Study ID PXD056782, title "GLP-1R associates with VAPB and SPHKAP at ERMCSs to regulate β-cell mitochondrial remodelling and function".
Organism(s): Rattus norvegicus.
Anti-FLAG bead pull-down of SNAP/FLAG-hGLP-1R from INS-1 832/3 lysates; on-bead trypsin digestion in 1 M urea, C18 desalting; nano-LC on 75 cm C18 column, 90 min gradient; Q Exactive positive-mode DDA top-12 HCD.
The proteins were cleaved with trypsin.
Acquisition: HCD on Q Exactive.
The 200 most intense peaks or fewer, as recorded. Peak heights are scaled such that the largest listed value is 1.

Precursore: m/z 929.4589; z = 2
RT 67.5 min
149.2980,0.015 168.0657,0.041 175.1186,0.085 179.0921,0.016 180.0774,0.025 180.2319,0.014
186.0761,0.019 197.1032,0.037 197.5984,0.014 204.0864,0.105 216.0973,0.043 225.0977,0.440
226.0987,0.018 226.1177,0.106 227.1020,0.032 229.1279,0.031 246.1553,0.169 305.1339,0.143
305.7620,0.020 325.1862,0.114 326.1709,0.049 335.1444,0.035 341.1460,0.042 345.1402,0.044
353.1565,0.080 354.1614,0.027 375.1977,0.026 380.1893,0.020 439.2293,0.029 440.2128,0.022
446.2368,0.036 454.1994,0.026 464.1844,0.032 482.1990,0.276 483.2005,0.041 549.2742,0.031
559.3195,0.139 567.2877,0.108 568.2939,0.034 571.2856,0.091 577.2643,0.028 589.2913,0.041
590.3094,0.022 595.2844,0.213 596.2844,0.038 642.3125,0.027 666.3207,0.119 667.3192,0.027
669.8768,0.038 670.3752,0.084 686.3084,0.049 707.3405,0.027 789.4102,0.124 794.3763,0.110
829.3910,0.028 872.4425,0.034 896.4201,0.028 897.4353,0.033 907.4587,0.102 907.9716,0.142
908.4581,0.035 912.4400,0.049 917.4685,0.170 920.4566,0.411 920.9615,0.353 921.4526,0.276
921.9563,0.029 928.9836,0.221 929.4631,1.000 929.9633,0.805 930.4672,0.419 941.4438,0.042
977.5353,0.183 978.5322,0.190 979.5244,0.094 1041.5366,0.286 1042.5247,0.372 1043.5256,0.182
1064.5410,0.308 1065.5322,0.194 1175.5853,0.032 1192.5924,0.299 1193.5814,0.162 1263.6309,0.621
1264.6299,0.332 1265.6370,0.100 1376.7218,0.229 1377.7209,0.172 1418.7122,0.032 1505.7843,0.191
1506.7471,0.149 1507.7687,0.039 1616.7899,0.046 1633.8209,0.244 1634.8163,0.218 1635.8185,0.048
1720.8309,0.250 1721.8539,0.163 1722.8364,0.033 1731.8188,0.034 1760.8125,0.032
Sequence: HSQEIAQFQTELAEAR
Estimated confidence: 0.99
Modifications: none | Precursor error: +0.8 ppm | Intensity explained: 65% | Source protein: Golgin A3 (Golga3, D3ZLD5) | Taxon: Rattus norvegicus | Precursor neutral mass: 1856.903 Da
Fragment annotation: 175.1186: y1, 197.1032: a2, 216.0973: internal SQ, 225.0977: b2, 226.0987: b2 M+1, 229.1279: y2-NH3, 246.1553: y2, 335.1444: b3-H2O, 345.1402: internal SQE, 353.1565: b3, 354.1614: b3 M+1, 375.1977: y3, 446.2368: y4, 464.1844: b4-H2O, 482.1990: b4, 483.2005: b4 M+1, 559.3195: y5, 567.2877: a5, 568.2939: a5 M+1, 577.2643: b5-H2O, 595.2844: b5, 596.2844: b5 M+1, 666.3207: b6, 667.3192: b6 M+1, 789.4102: y7, 794.3763: b7, 917.4685: y8, 920.4566: p-H2O++, 920.9615: p-H2O++ M+1, 929.4631: p++, 929.9633: p++ M+1, 930.4672: p++ M+2, 941.4438: b8, 1064.5410: y9, 1192.5924: y10, 1263.6309: y11, 1264.6299: y11 M+1, 1265.6370: y11 M+2, 1376.7218: y12, 1377.7209: y12 M+1, 1616.7899: y14-NH3, 1633.8209: y14, 1634.8163: y14 M+1, 1635.8185: y14 M+2, 1720.8309: y15